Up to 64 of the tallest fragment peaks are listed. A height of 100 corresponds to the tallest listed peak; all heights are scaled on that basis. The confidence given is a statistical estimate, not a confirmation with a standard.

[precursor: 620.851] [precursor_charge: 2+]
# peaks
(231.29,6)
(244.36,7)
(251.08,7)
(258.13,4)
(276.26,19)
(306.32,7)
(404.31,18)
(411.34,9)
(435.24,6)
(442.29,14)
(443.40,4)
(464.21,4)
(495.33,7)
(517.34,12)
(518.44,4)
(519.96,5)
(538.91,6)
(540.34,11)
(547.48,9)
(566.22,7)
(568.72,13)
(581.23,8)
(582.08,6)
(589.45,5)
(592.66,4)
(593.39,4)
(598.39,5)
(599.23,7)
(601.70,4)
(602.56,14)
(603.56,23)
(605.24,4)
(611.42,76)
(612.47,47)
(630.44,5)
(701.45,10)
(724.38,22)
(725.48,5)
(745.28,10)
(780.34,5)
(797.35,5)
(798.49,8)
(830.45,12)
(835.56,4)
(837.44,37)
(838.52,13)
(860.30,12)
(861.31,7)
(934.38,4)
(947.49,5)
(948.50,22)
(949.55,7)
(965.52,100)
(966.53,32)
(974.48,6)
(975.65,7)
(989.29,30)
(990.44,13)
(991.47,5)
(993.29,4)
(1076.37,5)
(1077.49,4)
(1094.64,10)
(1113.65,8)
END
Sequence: FKQILAEYTK, 0.99
Modified residues: none
Calculated mass: 1239.6863 Da
Residues the ladder does not order: Y8-T9
Peak labels: 965.52 [y8], 611.42 [y5], 837.44 [y7], 966.53 [y8 isotope], 724.38 [y6], 948.50 [y8-NH3], 276.26 [b2], 404.31 [b3], 838.52 [y7 isotope], 830.45 [b7], 517.34 [b4], 540.34 [y4], 701.45 [b6], 1094.64 [b9], 411.34 [y3], 547.48 [y9++], 949.55 [y8-NH3 isotope], 975.65 [b8-H2O], 306.32 [y5++], 725.48 [y6 isotope], 947.49 [y8-H2O], 630.44 [b5], 258.13 [b2-H2O], 593.39 [y5-H2O], 518.44 [b4 isotope]

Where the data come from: Species in the dataset: Bathymodiolus thermophilus and Bathymodiolus azoricus. The sample was digested using trypsin. The fragment scans are low resolution (about ±0.5 m/z).